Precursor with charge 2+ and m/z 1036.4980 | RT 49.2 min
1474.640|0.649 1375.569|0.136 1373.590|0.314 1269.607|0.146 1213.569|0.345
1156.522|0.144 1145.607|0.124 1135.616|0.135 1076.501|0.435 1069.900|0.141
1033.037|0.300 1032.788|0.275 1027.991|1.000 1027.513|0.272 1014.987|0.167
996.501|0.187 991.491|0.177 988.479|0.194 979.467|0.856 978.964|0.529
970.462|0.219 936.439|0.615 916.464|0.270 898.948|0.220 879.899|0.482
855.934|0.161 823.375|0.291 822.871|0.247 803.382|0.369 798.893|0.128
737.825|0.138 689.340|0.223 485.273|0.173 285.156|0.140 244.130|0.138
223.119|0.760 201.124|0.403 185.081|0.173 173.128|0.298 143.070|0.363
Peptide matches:
1. TVINGITC[Carbamidomethyl]HC[Carbamidomethyl]INGRLSC[Carbamidomethyl]P, secure, 99%
Modified residues: carbamidomethylation on C8, carbamidomethylation on C10 and carbamidomethylation on C17; Calculated mass: 2070.9761 Da; Share of listed intensity explained: 71%; Bond coverage: 14 of 17; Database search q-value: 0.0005; Protein match: Mucin-6 (MUC6, Q6W4X9); Location: 737-754; Protein's organism: Homo sapiens; Measured neutral mass: 2070.981 Da
Peak annotations: y6 at 689.34 | y7 at 803.38 | y8 at 916.46 | y9 at 1076.50 | y10 at 1213.57 | y11 at 1373.59 | y12 at 1474.64 | y12²⁺ at 737.83 | y14²⁺ at 822.87 | y15²⁺ at 879.90 | y16²⁺ at 936.44 | b2 at 201.12 | b5 at 485.27 | b9 at 996.50 | b10 at 1156.52 | b11 at 1269.61 | b14²⁺ at 798.89 | b16²⁺ at 898.95 | b17²⁺ at 978.96 | b9-NH3 at 979.47 | b17-NH3²⁺ at 970.46 | a2 at 173.13 | prec-NH3²⁺ at 1027.99 | int(ING) at 285.16 | y14²⁺ 13C at 823.38

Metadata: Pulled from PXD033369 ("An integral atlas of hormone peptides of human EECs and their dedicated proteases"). The sample comes from Homo sapiens. Experimental condition: genotype: wild type. These peptides were analyzed without prior protease digestion. Recorded on Orbitrap Exploris 480.